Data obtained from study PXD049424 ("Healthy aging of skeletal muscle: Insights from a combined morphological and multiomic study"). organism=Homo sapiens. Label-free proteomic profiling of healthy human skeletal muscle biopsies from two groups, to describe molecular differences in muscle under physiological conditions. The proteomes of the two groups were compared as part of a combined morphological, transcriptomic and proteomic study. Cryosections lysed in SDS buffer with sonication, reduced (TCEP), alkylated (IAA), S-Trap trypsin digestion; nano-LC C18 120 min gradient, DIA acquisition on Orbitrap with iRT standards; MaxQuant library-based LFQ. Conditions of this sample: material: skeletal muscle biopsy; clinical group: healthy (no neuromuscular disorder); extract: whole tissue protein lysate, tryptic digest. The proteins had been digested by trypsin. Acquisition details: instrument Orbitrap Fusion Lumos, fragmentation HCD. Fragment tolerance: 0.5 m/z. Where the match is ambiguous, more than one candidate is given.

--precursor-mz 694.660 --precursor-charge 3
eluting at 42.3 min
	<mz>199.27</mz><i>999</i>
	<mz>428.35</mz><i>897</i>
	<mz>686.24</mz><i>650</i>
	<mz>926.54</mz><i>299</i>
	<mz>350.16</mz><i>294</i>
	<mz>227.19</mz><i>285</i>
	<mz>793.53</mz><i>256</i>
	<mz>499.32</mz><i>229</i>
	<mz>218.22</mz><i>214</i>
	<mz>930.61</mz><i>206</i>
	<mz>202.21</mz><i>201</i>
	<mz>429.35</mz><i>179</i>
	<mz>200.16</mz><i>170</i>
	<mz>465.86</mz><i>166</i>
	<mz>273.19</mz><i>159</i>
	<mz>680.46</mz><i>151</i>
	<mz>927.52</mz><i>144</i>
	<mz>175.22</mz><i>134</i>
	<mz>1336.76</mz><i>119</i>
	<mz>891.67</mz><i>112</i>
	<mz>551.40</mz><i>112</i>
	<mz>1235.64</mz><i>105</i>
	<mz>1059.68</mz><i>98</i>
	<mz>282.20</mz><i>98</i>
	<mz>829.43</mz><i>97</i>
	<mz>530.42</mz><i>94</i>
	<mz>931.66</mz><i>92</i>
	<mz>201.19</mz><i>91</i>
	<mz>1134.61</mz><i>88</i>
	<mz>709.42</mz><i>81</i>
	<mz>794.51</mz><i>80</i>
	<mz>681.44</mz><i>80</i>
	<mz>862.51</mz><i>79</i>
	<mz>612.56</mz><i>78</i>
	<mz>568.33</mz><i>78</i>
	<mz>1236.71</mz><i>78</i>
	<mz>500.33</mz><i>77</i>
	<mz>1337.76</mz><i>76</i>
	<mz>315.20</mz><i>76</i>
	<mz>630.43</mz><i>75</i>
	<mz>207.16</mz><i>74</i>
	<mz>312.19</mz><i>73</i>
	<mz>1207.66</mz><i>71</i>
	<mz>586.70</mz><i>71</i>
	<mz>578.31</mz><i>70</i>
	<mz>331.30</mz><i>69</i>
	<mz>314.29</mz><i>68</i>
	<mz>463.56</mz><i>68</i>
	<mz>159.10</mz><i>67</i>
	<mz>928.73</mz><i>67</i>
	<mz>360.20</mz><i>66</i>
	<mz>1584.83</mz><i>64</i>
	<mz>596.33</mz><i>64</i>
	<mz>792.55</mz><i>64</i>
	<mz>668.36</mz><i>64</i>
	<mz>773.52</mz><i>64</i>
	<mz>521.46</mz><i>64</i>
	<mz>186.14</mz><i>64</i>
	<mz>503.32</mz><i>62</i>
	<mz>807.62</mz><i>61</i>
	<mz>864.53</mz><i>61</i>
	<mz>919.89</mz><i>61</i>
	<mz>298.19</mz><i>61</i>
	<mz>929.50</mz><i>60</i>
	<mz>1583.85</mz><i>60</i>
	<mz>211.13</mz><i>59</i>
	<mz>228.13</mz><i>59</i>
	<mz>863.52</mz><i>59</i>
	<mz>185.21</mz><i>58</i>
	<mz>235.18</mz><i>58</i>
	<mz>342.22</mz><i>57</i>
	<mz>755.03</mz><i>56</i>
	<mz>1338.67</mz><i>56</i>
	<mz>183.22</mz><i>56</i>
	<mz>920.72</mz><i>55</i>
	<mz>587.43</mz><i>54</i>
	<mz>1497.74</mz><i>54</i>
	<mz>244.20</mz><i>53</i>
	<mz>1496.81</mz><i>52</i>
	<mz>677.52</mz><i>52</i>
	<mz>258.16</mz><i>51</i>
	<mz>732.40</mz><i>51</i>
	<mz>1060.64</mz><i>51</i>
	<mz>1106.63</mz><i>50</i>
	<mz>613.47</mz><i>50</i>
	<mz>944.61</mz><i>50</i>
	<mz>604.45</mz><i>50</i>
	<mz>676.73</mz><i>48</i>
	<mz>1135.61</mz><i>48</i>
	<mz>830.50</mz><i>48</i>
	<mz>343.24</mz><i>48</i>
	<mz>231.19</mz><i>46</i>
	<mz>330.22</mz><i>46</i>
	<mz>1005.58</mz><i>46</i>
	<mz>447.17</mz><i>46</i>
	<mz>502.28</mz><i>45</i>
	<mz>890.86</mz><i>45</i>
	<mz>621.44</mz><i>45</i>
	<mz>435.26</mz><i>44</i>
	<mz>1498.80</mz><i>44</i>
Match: IISNASC[Carbamidomethyl]TTNC[Glutathione]LAPLAK (prob. 0.75)
Marked peaks: a2 (199.27); y2 (218.22); b2 (227.19); y3 (331.30); y4 or b4 (428.35); b9-18^2 (465.86); b5 or y5 (499.32); y6 (612.56); b8-18 (829.43); b8-18 13C (830.50); y8 (1134.61); y8 13C (1135.61); y9 (1235.64); y9 13C (1236.71); y10 (1336.76); y10 13C (1337.76); y11 (1496.81); y11 13C (1497.74)